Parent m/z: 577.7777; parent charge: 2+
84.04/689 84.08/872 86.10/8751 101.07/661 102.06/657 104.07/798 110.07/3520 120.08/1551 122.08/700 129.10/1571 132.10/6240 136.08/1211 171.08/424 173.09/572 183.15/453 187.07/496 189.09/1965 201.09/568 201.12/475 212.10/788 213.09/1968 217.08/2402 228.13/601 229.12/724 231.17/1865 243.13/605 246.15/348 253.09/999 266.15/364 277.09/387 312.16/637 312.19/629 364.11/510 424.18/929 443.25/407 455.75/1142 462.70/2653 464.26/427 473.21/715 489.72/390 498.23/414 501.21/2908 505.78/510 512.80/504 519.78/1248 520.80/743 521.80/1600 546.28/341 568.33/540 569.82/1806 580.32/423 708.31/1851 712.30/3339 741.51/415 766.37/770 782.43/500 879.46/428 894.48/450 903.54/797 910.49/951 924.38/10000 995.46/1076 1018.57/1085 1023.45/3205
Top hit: SEFHPNPDVL
Match probability: 99%
Modifications: none
Chemical formula: C52H75N13O17
Error: +0.4 ppm
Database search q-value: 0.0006
Protein match: Mitofusin-1 (MFN1, Q8IWA4)
Observed mass: 1153.541 Da
Order not fixed by the main ion series: S1-E2, F3-H4, P5-N6, P7-D8
Assigned peaks:
ion	m/z
y1 +L	132.10
y2 +V	231.17
y4 +PD	443.25
b2 +SE	217.08
b4 +FH	501.21
b6 +PN	712.30
b8 +PD	924.38
b8^2	462.70
b9 +V	1023.45
a2	189.09
a4	473.21
a9	995.46
int. PN	212.10
int. PD	213.09
int. PDV	312.16
int. PNPD	424.18
immonium E-H2O	84.04
immonium L/I	86.10
immonium E	102.06
immonium H	110.07
immonium F	120.08
Further peaks fit a co-eluting peptide: HDFRLIQQV, charge 2, m/z 578.32; its peaks: y2 246.15, b2 253.09, b6 782.43, y7 903.54, b7 910.49, y8 1018.57

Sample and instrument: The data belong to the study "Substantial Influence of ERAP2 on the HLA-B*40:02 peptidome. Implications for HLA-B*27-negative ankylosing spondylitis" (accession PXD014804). The sample material stems from Homo sapiens. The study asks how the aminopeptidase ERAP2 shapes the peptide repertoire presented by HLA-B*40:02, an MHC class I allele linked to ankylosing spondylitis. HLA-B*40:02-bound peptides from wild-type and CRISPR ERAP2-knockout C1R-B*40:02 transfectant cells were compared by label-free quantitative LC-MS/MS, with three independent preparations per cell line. Was there a digestion step? No, the peptides were measured without protease treatment. MS/MS on Q Exactive, fragmentation by HCD.